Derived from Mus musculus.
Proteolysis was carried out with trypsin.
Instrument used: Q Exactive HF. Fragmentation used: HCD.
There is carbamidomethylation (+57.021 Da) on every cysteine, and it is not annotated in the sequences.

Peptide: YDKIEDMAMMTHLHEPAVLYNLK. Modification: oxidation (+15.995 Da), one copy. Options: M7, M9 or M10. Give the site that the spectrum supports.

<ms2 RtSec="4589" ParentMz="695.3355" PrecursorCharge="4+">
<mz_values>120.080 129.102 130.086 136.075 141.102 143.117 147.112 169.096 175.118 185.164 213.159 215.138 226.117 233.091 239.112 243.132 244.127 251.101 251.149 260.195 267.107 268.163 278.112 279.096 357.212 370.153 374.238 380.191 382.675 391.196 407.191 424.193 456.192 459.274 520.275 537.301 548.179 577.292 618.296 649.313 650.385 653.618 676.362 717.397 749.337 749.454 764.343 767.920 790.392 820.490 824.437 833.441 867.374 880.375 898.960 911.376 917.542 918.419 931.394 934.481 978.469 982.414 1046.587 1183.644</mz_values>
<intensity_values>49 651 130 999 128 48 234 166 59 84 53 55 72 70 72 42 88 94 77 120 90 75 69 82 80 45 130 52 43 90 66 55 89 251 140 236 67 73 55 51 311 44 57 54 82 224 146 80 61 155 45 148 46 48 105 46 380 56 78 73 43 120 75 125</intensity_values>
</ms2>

ion(s): b(7)^2 at 456.192, y(15)^2 at 898.960 and b(8) at 982.414 | fits: M7 | does not fit: M9. The site that agrees with y(14)^2 at 833.441, y(15)^2 at 898.960 and b(8) at 982.414 is M7 and not M10. The peptide is YDKIEDM[+15.9949]AMMTHLHEPAVLYNLK, with the modification on M7.

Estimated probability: 0.99
Peaks accounted for: y(1) (147.112), y(2) (260.195), y(3) (374.238), y(4) (537.301), y(5) (650.385), y(6) (749.454), y(7) (820.490), y(8) (917.542), y(8)^2 (459.274), y(9) (1046.587), y(10) (1183.644), y(12)^2 (717.397), y(13)^2 (767.920), y(14)^2 (833.441), y(15)^2 (898.960), y(16)^2 (934.481), b(2) (279.096), b(3) (407.191), b(4) (520.275), b(5) (649.313), b(6) (764.343), b(6)^2 (382.675), b(7) (911.376), b(7)^2 (456.192), b(8) (982.414), b(15)^2 (931.394), b(16)^3 (653.618), y(1)-H2O (129.102), y(1)-NH3 (130.086), y(3)-NH3 (357.212), y(14)-H2O^2 (824.437), b(8)-CH4SO (918.419), a(2) (251.101), internal PA-CO (141.102), internal PA (169.096), internal VL-CO (185.164), internal VL (213.159), internal IE-CO (215.138), internal TH (239.112), internal IE (243.132), internal DK (244.127), internal HL (251.149), internal HE (267.107), internal PAV (268.163), internal YN (278.112), internal MTH (370.153), internal LHE (380.191), internal LYN (391.196), imm Y (136.075)